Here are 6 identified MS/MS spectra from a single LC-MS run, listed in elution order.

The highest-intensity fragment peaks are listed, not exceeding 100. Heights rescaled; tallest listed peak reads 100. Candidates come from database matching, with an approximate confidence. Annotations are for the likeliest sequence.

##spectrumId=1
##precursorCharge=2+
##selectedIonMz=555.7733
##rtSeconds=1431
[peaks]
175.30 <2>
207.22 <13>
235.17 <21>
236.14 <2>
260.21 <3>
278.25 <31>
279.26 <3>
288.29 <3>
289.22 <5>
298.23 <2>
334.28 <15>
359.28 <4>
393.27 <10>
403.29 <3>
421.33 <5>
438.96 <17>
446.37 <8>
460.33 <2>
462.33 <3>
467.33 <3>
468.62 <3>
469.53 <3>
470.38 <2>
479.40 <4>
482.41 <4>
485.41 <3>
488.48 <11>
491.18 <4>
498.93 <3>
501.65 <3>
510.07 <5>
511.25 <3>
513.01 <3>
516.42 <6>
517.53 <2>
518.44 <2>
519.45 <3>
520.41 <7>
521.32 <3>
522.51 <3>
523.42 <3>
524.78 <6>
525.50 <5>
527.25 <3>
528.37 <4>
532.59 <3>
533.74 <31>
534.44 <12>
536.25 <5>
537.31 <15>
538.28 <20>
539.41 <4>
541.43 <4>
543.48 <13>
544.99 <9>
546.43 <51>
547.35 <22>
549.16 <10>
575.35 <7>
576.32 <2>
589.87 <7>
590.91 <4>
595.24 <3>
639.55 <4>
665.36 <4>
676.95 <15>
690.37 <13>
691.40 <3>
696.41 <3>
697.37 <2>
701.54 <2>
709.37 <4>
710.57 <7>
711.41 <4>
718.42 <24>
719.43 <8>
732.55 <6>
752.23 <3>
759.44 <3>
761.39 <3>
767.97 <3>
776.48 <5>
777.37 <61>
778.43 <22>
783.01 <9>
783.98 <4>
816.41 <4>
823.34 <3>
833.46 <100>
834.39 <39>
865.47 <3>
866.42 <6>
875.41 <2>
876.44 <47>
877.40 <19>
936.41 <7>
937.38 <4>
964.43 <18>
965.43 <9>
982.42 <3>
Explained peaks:
* 359.28 = y3 +AIR
* 446.37 = y4 +S
* 575.35 = y5 +E
* 690.37 = y6 +N[Deamidated]
* 777.37 = y7 +S
* 876.44 = y8 +V
* 438.96 = y8++
* 235.17 = b2 +AY
* 334.28 = b3 +V
* 536.25 = b5 +SN[Deamidated]
* 665.36 = b6 +E
* 823.34 = b8 +SA
* 936.41 = b9 +I
* 759.44 = y7-H2O
* 403.29 = b4-H2O
* 207.22 = a2
* 393.27 = a4
* 546.43 = precursor-H2O++
* 576.32 = y5 isotope
* 691.40 = y6 isotope
* 778.43 = y7 isotope
* 877.40 = y8 isotope
* 937.38 = b9 isotope
Leading candidate: AYVSN[Deamidated]ESAIR (99%)
Modifications: deamidation on N5 | Intensity explained: 36% | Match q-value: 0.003

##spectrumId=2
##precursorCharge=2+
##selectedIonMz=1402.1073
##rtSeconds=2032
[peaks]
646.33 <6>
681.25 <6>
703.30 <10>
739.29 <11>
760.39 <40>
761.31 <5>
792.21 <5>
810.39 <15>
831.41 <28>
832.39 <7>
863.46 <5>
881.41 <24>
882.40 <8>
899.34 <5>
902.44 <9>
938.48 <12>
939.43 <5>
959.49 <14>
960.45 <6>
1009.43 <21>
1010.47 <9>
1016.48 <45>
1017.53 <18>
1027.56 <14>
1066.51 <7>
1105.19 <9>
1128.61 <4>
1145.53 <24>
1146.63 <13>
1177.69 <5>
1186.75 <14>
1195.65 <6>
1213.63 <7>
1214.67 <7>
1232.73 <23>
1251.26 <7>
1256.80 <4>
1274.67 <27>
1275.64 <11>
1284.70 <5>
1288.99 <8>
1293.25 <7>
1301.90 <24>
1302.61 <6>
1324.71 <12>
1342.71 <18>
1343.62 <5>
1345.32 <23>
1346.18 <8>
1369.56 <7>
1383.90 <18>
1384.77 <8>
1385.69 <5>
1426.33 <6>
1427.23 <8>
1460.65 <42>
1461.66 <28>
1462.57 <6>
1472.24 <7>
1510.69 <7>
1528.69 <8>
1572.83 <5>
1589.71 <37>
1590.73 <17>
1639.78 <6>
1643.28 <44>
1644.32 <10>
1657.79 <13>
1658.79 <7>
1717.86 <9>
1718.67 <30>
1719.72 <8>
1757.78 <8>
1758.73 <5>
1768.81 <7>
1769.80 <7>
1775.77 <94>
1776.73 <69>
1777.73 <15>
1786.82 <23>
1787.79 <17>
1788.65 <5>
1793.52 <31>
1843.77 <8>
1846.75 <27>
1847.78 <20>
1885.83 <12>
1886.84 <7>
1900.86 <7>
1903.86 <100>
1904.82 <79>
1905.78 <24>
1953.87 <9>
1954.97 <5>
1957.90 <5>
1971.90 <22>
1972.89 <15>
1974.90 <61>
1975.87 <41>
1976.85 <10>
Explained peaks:
* 646.33 = y7
* 703.30 = y8 +G
* 760.39 = y9 +G
* 831.41 = y10 +A
* 902.44 = y11 +A
* 959.49 = y12 +G
* 1016.48 = y13 +G
* 1145.53 = y14 +E
* 1274.67 = y15 +E
* 1460.65 = y17 +GE
* 1589.71 = y18 +E
* 1718.67 = y19 +E
* 1775.77 = y20 +G
* 1846.75 = y21 +A
* 1903.86 = y22 +G
* 1974.90 = y23 +A
* 1105.19 = y25++ +YA
* 1186.75 = y26++ +Y
* 1251.26 = y27++ +E
* 899.34 = b8
* 1027.56 = b10 +GA
* 1213.63 = b12 +GE
* 1342.71 = b13 +E
* 1528.69 = b15 +GE
* 1657.79 = b16 +E
* 1786.82 = b17 +E
* 1843.77 = b18 +G
* 1900.86 = b19 +G
* 1971.90 = b20 +A
* 1128.61 = y14-NH3
* 1757.78 = y20-H2O
* 1885.83 = y22-H2O
* 1957.90 = y23-NH3
* 739.29 = b6-H2O
* 810.39 = b7-H2O
* 881.41 = b8-H2O
* 938.48 = b9-H2O
* 1009.43 = b10-H2O
* 1066.51 = b11-H2O
* 1195.65 = b12-H2O
* 1324.71 = b13-H2O
* 1510.69 = b15-H2O
* 1639.78 = b16-H2O
* 1768.81 = b17-H2O
* 1953.87 = b20-H2O
* 761.31 = y9 isotope
* 832.39 = y10 isotope
* 882.40 = b8-H2O isotope
* 960.45 = y12 isotope
* 1010.47 = b10-H2O isotope
* 1017.53 = y13 isotope
* 1146.63 = y14 isotope
* 1275.64 = y15 isotope
* 1343.62 = b13 isotope
* 1461.66 = y17 isotope
* 1590.73 = y18 isotope
* 1658.79 = b16 isotope
* 1719.72 = y19 isotope
* 1769.80 = b17-H2O isotope
* 1776.73 = y20 isotope
* 1787.79 = b17 isotope
* 1847.78 = y21 isotope
* 1904.82 = y22 isotope
* 1954.97 = b20-H2O isotope
* 1972.89 = b20 isotope
* 1975.87 = y23 isotope
Leading candidate: TVTEYYAAGAGEEGEEEGGAAGGGGGEAQK via the M+1 peak (99%)
Modifications: none | Intensity explained: 78% | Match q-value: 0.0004

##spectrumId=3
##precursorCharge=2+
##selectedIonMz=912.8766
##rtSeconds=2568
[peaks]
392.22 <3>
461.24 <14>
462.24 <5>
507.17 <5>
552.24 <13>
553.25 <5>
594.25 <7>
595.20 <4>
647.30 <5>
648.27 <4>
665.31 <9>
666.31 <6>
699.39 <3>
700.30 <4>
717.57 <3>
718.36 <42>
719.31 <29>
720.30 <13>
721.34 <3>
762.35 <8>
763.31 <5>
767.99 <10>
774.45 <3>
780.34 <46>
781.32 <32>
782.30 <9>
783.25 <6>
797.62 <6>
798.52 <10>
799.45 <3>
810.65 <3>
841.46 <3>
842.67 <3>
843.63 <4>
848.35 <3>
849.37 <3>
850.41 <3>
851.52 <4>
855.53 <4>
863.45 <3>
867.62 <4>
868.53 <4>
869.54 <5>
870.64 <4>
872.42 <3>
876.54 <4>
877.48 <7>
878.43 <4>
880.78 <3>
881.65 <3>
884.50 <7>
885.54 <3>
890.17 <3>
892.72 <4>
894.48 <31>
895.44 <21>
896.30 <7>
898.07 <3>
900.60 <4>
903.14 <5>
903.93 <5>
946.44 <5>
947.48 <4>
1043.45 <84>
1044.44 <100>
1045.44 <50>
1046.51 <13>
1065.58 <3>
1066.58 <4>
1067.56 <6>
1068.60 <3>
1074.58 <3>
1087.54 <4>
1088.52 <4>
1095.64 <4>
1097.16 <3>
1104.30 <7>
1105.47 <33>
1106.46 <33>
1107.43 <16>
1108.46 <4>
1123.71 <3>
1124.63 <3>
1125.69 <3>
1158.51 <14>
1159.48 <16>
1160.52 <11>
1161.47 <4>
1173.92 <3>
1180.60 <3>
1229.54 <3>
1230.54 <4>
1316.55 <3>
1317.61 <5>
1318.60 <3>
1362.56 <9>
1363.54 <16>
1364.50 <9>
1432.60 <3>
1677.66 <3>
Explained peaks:
* 461.24 = y4
* 718.36 = y6 +PC[Carbamidomethyl]
* 849.37 = y7 +M
* 1043.45 = y9 +PP
* 1158.51 = y10 +D
* 1229.54 = y11 +A
* 1316.55 = y12 +S
* 392.22 = b3 +DIY
* 507.17 = b4 +D
* 594.25 = b5 +S
* 665.31 = b6 +A
* 780.34 = b7 +D
* 877.48 = b8 +P
* 1105.47 = b10 +PM
* 1362.56 = b12 +PC[Carbamidomethyl]
* 700.30 = y6-H2O
* 647.30 = b6-H2O
* 762.35 = b7-H2O
* 1087.54 = b10-H2O
* 462.24 = y4 isotope
* 595.20 = b5 isotope
* 878.43 = b8 isotope
Leading candidate: DIYDSADPPMPC[Carbamidomethyl]PGC[Carbamidomethyl]K via the M+2 peak (99%)
Modifications: carbamidomethylation on C12 and carbamidomethylation on C15 | Intensity explained: 32% | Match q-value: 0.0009

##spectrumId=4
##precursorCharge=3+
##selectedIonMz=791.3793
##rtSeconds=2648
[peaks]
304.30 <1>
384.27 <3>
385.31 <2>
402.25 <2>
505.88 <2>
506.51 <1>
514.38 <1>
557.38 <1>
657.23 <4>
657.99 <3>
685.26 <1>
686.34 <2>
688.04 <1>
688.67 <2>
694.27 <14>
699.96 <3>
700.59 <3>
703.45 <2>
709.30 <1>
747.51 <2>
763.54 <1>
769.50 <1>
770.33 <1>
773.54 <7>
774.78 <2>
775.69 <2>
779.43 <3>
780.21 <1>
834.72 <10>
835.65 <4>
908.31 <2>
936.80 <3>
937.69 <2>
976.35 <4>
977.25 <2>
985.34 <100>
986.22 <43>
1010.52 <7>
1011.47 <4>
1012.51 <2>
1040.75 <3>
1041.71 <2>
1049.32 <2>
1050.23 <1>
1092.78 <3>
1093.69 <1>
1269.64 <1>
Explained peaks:
* 1010.52 = y9
* 1269.64 = y11 +C[Carbamidomethyl]V
* 834.72 = y15++
* 908.31 = y16++ +F
* 936.80 = y17++ +G
* 985.34 = y18++ +P
* 657.23 = y18+++
* 699.96 = y19+++ +Q
* 1092.78 = y20++ +S
* 703.45 = b6
* 384.27 = b3-H2O
* 1011.47 = y9 isotope
Leading candidate: WSQPGFTPTVC[Carbamidomethyl]VPVQHEDASK via the M+2 peak (98%)
Modifications: carbamidomethylation on C11 | Intensity explained: 54% | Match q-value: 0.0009

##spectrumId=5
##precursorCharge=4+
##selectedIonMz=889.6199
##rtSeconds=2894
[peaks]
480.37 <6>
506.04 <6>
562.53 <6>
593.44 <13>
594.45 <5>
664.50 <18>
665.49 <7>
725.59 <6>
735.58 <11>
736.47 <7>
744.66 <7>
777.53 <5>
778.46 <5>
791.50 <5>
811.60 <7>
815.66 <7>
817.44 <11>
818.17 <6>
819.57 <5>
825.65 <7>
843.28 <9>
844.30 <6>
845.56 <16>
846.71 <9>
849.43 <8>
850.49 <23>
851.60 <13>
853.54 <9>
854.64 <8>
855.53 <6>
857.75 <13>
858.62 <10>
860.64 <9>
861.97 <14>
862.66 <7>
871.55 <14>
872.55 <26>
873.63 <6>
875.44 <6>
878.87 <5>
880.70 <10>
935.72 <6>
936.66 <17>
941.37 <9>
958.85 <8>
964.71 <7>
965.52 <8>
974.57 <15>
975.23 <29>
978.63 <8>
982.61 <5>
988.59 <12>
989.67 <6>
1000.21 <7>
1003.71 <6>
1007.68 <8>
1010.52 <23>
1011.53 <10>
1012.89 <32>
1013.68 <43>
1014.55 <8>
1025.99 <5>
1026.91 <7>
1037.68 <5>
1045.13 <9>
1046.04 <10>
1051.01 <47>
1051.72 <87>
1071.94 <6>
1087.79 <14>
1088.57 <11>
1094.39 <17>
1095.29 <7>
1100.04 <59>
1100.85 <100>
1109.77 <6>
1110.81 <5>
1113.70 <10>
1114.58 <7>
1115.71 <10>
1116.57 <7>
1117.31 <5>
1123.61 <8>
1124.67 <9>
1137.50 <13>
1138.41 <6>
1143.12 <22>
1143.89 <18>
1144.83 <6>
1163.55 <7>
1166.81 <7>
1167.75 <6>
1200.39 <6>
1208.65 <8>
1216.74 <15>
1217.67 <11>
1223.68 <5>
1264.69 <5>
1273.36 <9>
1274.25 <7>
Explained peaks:
* 480.37 = y4
* 593.44 = y5 +L
* 664.50 = y6 +A
* 735.58 = y7 +A
* 850.49 = y8 +D
* 1010.52 = y9 +C[Carbamidomethyl]
* 1123.61 = y10 +L
* 1003.71 = y18++
* 1087.79 = y20++ +PA
* 1012.89 = y28+++
* 1051.01 = y29+++ +N
* 1100.04 = y30+++ +F
* 1143.12 = y31+++ +E
* 1216.74 = b23++
* 594.45 = y5 isotope
* 665.49 = y6 isotope
* 736.47 = y7 isotope
* 851.60 = y8 isotope
* 1011.53 = y9 isotope
Leading candidate: GAEFNDDEDDDTGPASYHHSDGVLC[Carbamidomethyl]DAALFDAK via the M+1 peak (98%)
Modifications: carbamidomethylation on C25 | Intensity explained: 27% | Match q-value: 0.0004

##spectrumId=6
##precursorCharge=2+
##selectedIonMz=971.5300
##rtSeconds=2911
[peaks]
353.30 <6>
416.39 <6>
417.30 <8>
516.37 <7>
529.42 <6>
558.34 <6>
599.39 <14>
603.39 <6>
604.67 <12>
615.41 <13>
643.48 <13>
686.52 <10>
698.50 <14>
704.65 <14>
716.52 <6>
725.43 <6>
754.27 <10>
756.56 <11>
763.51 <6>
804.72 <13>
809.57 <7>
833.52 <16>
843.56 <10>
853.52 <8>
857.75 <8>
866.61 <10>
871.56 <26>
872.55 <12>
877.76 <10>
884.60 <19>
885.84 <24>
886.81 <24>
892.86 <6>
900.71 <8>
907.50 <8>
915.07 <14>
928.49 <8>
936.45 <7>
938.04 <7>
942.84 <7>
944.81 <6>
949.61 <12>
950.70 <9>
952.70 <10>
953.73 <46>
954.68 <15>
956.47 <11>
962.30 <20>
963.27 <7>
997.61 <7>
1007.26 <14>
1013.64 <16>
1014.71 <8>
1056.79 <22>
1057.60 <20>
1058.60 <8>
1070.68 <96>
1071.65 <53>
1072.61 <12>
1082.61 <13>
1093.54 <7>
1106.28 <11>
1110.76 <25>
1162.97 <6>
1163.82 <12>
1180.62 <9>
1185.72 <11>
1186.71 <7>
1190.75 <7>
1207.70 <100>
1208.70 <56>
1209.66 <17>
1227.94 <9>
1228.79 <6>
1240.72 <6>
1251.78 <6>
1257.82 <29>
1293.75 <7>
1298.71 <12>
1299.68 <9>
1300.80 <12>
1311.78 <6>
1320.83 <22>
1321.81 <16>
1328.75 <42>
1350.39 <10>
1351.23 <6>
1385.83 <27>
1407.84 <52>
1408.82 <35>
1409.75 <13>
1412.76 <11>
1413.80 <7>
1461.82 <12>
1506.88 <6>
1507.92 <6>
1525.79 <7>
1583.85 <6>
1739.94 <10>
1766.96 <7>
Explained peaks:
* 416.39 = y3 +QLR
* 529.42 = y4 +L
* 643.48 = y5 +N
* 756.56 = y6 +L
* 884.60 = y7 +Q
* 1013.64 = y8 +E
* 1070.68 = y9 +G
* 1207.70 = y10 +H
* 604.67 = y10++
* 1320.83 = y11 +L
* 1407.84 = y12 +S
* 704.65 = y12++
* 1506.88 = y13 +V
* 804.72 = y14++ +T
* 871.56 = b8
* 928.49 = b9 +G
* 1185.72 = b11 +EQ
* 1298.71 = b12 +L
* 1412.76 = b13 +N
* 1525.79 = b14 +L
* 763.51 = b14++
* 1766.96 = b16 +QL
* 866.61 = y7-H2O
* 1190.75 = y10-NH3
* 417.30 = b4-H2O
* 516.37 = b5-H2O
* 603.39 = b6-H2O
* 716.52 = b7-H2O
* 853.52 = b8-H2O
* 843.56 = a8
* 962.30 = precursor-H2O++
* 872.55 = b8 isotope
* 1014.71 = y8 isotope
* 1071.65 = y9 isotope
* 1186.71 = b11 isotope
* 1208.70 = y10 isotope
* 1299.68 = b12 isotope
* 1321.81 = y11 isotope
* 1408.82 = y12 isotope
* 1413.80 = b13 isotope
Leading candidate: AVYTVSLHGEQLNLQLR via the M+1 peak (99%)
Modifications: none | Intensity explained: 51% | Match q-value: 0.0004

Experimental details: Organism of origin: Chlamydomonas reinhardtii. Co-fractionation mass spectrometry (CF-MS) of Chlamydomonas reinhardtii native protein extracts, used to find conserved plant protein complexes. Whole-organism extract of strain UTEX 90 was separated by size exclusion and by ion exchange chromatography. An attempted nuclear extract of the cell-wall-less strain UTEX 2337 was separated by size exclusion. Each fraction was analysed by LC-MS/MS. Recorded for this sample: run type: fraction series; material: whole cells; fraction: 50. The peptides come from proteins digested with trypsin. Fragmentation: CID. Expect fragment mass errors of up to 0.5 m/z.